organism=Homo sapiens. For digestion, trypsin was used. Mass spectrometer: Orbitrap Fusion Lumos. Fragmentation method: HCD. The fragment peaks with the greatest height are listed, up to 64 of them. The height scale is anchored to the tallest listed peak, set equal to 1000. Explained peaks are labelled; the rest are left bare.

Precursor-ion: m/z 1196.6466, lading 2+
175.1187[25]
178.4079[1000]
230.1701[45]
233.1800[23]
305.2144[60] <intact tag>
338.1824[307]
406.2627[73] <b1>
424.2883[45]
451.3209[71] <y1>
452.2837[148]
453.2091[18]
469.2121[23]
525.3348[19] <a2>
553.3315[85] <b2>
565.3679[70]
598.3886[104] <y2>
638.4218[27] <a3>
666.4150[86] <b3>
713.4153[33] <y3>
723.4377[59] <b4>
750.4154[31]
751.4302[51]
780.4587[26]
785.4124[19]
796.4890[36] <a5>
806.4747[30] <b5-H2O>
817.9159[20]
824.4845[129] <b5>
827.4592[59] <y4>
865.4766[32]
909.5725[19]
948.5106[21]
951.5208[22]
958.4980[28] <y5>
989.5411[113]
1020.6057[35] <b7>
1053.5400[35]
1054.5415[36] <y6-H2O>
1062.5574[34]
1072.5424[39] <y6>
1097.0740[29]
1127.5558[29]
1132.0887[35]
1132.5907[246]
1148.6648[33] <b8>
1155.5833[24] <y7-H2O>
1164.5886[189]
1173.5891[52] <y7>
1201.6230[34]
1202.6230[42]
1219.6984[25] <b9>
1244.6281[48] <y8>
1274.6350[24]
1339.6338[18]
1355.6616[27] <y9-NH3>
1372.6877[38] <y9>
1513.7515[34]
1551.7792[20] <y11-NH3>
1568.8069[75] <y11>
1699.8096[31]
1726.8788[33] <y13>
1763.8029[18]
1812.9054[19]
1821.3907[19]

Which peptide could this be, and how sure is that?
[TMTpro]-TFIGTPVQATNMNDFK[TMTpro], high, 99%

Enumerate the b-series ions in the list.
b1, b2, b3, b4, b5, b7, b8 and b9.